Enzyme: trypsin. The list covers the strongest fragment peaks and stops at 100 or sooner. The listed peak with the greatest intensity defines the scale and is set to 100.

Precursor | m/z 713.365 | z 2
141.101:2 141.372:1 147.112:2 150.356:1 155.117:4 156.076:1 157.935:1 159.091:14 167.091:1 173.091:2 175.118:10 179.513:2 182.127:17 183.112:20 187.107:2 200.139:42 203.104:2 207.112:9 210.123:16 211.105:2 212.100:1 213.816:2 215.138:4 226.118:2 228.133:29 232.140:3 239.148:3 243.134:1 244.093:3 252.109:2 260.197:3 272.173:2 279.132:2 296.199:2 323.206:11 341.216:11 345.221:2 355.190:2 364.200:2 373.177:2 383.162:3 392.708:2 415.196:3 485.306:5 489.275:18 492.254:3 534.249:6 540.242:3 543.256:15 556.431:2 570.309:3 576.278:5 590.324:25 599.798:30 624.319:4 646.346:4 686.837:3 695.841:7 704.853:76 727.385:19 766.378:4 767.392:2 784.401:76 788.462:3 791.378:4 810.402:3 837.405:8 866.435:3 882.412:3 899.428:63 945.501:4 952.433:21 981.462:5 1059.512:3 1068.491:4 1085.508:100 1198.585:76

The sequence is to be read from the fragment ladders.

A precursor at m/z 713.365 with charge 2+ means a neutral mass of 1424.715 Da.

y series | from C-terminus | start H2O + H+ (19.018):
y1 175.118: +156.100 = R
y2 232.140: +57.022 = G
y3 345.221: +113.081 = L/I
y5 489.275: +144.054 = a gap that may be G + S (this step gives no order)
y6 590.324: +101.049 = T
y7 727.385: +137.061 = H
y8 784.401: +57.016 = G
y9 899.428: +115.027 = D
y10 1085.508: +186.080 = W
y11 1198.585: +113.077 = L/I
From: last y ion; to: whole peptide (MH+); difference: 227.14 = a gap that may be A + R, or L/I + N, or Q + V (this step gives no order)

From a start of one proton (1.007), the b ions read from the N-terminal end:
b2 228.133: +227.126 = a gap that may be A + R, or L/I + N, or Q + V (this step gives no order)
b3 341.216: +113.083 = L/I

Combined: [gap 227.126]LWDGHT[gap 144.054]LGR. These steps give only the mass of each gap. Each L may be isoleucine.

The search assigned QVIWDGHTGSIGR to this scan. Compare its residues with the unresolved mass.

QV accounts for the 227.126 gap (calc. 227.127).
GS accounts for the 144.054 gap (calc. 144.053).
Total: 1424.716 Da calculated, 1424.715 Da from the precursor.

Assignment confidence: 99%
Fragment annotation:
159.091,imm W
175.118,y1
200.139,a2
210.123,b2-H2O
211.105,b2-NH3
228.133,b2
232.140,y2
323.206,b3-H2O
341.216,b3
345.221,y3
355.190,y7-H2O^2
383.162,internal HTGS
392.708,y8^2
415.196,internal IWD
489.275,y5
534.249,y10-H2O^2
543.256,y10^2
590.324,y6
599.798,y11^2
704.853,precursor-NH3^2
727.385,y7
784.401,y8
899.428,y9
1085.508,y10
1198.585,y11